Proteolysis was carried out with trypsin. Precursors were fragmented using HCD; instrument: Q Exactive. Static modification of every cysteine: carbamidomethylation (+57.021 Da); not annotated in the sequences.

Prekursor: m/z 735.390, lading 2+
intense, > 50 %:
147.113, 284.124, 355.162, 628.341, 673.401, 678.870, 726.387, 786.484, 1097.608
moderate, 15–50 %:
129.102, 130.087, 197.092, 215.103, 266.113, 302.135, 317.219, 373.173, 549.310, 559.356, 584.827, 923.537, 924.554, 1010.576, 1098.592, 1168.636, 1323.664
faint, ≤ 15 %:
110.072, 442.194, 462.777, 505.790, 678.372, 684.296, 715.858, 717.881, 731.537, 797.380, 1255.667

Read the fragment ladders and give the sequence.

Precursor record: m/z 735.390 | charge 2+ | neutral mass 1468.765 Da.

y series read C-terminus first; origin at water plus a proton (19.018):
y1 147.113: +128.095 = K
y3 317.219: +170.106 = a gap that fits A + V, or G + L/I (order open)
y? 559.356: +242.137 = a gap that fits E + L/I, or K + N (order open)
y? 673.401: +114.045 = N
y? 786.484: +113.083 = L/I
y? 923.537: +137.053 = H
y? 1010.576: +87.039 = S
y? 1097.608: +87.032 = S
y? 1168.636: +71.028 = A
y? 1255.667: +87.031 = S
MH+ - last y ion: 214.11 = a gap that fits D + V (order open)

From the N-terminus, the b series, with one proton (1.007) as its origin:
b2 215.103: +214.096 = a gap that fits D + V (order open)
b3 302.135: +87.032 = S
b4 373.173: +71.038 = A
b? 684.296: +311.123 = residues left unassigned
b? 797.380: +113.084 = L/I
b? 1323.664: +526.284 = residues left unassigned
Subtracting water and the last b ion from MH+: 128.10 = K

Partial sequence: (214.096 Da)SASSHLN(242.137 Da)(170.106 Da)K. Any L could be I.

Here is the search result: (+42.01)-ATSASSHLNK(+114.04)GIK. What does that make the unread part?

(+42.01)-AT accounts for the 214.096 gap (calc. 214.095).
K(+114.04) accounts for the 242.137 gap (calc. 242.138).
GI accounts for the 170.106 gap (calc. 170.106).
The peptide's calculated mass is 1468.763 Da.

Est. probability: 99%
Assignments: 110.072 = imm(H), 129.102 = y(1)-H2O, 130.087 = y(1)-NH3, 147.113 = y(1), 197.092 = b(2)-H2O, 215.103 = b(2), 284.124 = b(3)-H2O, 302.135 = b(3), 317.219 = y(3), 355.162 = b(4)-H2O, 373.173 = b(4), 442.194 = b(5)-H2O, 505.790 = y(8)++, 549.310 = y(9)++, 559.356 = y(4), 584.827 = y(10)++, 628.341 = y(11)++, 673.401 = y(5), 678.870 = y(12)++, 684.296 = b(7), 726.387 = parent-H2O++, 786.484 = y(6), 797.380 = b(8), 923.537 = y(7), 1010.576 = y(8), 1097.608 = y(9), 1168.636 = y(10), 1255.667 = y(11), 1323.664 = b(12)